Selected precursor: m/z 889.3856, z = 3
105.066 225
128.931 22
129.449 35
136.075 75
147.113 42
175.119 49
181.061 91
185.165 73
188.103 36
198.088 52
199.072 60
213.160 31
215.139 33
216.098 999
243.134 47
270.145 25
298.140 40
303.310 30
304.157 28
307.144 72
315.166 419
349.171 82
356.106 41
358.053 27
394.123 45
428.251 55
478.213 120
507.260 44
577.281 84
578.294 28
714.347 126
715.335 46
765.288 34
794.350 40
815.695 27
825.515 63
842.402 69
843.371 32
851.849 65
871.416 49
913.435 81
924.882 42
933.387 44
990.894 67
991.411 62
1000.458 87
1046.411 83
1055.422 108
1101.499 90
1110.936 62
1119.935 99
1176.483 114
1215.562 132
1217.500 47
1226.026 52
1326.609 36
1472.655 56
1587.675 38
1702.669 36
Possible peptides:
  SQVIEEDYDDEQNTSAQHVESDK (0.99)
PTMs: none | Elemental formula: C108H164N30O49 | Precursor error: +3.2 ppm | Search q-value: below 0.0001 | Observed mass: 2665.135 Da | Residues whose order the peaks leave open: S1-Q2, E11-Q12, S21-D22
What each peak is: immonium Y 136.08; y1 147.11; internal VI-CO 185.17; a2 188.10; b2-H2O 198.09; b2-NH3 199.07; internal VI 213.16; internal IE-CO 215.14; b2 216.10; internal IE 243.13; b3-NH3 298.14; b3 315.17; y3 349.17; internal DYD 394.12; b4 428.25; y4 478.21; y5 577.28; y6 714.35; y14 2+ 794.35; y7 842.40; y15 2+ 851.85; y8 913.44; y16-NH3 2+ 924.88; y16 2+ 933.39; y17 2+ 990.89; y9 1000.46; y18-H2O 2+ 1046.41; y18 2+ 1055.42; y10 1101.50; y19-H2O 2+ 1110.94; y19 2+ 1119.94; y20 2+ 1176.48; y11 1215.56; y21-NH3 2+ 1217.50; y21 2+ 1226.03; y12-NH3 1326.61; y13 1472.66; y14 1587.68

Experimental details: Protease used: trypsin. Ion dissociation was performed by HCD.